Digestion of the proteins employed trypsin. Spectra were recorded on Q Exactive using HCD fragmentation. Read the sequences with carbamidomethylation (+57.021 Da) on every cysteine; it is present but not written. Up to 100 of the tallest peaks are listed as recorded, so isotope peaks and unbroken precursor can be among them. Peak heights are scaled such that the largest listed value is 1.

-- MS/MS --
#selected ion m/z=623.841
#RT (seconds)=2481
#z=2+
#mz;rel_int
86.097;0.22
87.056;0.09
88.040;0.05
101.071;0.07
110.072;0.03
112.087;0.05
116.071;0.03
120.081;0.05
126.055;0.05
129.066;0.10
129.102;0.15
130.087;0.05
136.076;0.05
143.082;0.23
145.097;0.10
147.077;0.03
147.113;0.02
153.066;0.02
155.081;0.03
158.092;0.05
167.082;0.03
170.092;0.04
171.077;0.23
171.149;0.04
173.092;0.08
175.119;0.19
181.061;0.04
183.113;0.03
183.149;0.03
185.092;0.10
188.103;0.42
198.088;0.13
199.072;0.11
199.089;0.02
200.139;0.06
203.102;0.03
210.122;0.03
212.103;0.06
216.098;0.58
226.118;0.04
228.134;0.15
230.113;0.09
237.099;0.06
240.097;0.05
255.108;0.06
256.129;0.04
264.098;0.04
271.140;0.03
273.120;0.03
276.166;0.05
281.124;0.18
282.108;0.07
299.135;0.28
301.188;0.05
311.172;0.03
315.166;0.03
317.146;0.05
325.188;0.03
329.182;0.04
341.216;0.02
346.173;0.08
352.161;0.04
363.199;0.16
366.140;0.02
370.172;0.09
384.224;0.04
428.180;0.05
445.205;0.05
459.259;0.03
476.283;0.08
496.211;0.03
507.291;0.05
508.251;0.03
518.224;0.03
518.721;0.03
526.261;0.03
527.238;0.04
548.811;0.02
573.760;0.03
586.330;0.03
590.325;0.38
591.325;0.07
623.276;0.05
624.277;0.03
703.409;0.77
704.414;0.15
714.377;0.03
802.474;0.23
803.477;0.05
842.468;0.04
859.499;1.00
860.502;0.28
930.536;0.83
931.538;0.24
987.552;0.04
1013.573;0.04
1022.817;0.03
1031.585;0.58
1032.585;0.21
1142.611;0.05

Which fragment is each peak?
[(859.499, "y8"), (930.536, "y9"), (703.409, "y6"), (1031.585, "y10"), (216.098, "b2"), (188.103, "a2"), (590.325, "y5"), (299.135, "b3-H2O"), (860.502, "y8 isotope"), (931.538, "y9 isotope"), (802.474, "y7"), (86.097, "immonium L/I"), (1032.585, "y10 isotope"), (175.119, "y1"), (363.199, "y3"), (704.414, "y6 isotope"), (228.134, "internal-IN"), (198.088, "b2-H2O"), (199.072, "b2-NH3"), (145.097, "internal-TA-CO"), (185.092, "internal-TT-H2O"), (129.066, "internal-AG"), (370.172, "b4-H2O"), (87.056, "a1"), (230.113, "internal-TAG"), (173.092, "internal-TA"), (476.283, "y4"), (346.173, "y3-NH3"), (101.071, "internal-AG-CO"), (591.325, "y5 isotope"), (212.103, "internal-TAG-H2O"), (200.139, "internal-IN-CO"), (803.477, "y7 isotope"), (445.205, "b5"), (158.092, "y1-NH3"), (276.166, "y2"), (428.180, "b5-NH3"), (112.087, "immonium R-NH3"), (507.291, "y10-H2O^2+"), (317.146, "b3"), (842.468, "y8-NH3"), (384.224, "internal-GVIN"), (329.182, "internal-TAGV"), (1013.573, "y10-H2O"), (315.166, "internal-NIS"), (155.081, "internal-TA-H2O"), (526.261, "b6-H2O"), (459.259, "y4-NH3"), (203.102, "internal-TT"), (341.216, "internal-INI"), (199.089, "b2-H2O isotope")]

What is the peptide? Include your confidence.
NTTAGVINISTR, 0.99

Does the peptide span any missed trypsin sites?
There are none.

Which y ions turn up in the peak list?
y1, y2, y3, y4, y5, y6, y7, y8, y9 and y10.

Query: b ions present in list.
b2, b3 and b5.

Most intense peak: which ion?
The m/z 859.499 peak is y8, meaning the last 8 residues (GVINISTR), charge 1+.